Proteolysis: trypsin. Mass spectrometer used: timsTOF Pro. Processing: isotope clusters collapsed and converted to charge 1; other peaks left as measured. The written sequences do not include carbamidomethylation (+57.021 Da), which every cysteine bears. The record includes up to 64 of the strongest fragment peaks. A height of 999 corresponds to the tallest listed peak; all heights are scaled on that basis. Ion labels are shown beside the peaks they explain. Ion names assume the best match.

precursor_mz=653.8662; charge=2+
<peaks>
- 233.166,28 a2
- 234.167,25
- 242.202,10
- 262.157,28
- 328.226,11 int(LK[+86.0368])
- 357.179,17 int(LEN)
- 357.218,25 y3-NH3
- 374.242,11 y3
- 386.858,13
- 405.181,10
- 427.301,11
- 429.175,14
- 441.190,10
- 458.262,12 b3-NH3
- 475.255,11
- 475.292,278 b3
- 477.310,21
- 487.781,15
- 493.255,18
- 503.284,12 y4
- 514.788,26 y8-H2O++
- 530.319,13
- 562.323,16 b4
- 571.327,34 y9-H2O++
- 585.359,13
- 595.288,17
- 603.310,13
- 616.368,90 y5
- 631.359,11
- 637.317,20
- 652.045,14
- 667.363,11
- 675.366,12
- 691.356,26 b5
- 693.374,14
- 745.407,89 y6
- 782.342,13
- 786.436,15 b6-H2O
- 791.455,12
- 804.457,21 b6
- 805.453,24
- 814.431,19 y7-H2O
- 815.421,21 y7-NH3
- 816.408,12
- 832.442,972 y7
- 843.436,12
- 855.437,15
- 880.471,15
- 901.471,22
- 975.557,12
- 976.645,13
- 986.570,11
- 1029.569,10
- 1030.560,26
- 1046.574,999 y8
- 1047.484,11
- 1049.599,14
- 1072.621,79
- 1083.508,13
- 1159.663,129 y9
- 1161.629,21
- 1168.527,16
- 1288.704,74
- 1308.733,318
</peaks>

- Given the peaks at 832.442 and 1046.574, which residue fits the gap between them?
  A gap of 214.132 fits lysine (K) with hydroxyisobutyrylation, residue mass 214.132.

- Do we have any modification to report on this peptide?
  Modified: yes (hydroxyisobutyrylation on K3).

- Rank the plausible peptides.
  FLK[+86.0368]SELENIK (fairly confident)

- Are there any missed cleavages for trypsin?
  It has none.

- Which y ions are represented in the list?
  y3, y4, y5, y6, y7, y8 and y9.

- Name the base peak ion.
  Ion y8 is the peak at m/z 1046.574: the last 8 residues (KSELENIK), charge 1+.